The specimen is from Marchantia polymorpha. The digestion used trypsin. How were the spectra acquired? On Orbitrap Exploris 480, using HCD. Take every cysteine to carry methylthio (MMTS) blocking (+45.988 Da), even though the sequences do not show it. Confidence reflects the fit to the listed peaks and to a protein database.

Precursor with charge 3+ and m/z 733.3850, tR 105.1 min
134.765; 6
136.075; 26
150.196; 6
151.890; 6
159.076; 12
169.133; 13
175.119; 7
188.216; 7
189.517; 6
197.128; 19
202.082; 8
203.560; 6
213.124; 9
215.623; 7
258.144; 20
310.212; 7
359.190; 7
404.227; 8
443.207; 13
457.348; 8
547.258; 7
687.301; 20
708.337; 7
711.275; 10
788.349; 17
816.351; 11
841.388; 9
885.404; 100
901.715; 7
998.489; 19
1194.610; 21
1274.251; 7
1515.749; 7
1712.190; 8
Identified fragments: 175.12: y1 | 404.23: y4 | 687.30: y7 | 788.35: y8 | 885.40: y9 | 443.21: y9^2+ | 998.49: y10 | 1194.61: y12 | 159.08: b2 | 258.14: b3 | 169.13: int. PV-28 | 197.13: int. PV | 202.08: int. NS | 310.21: int. PVL | 136.08: imm. Y
Match: SAVLNSLVGYPVLPTGEN(-nh3)GATR
ID confidence: toss-up, 40%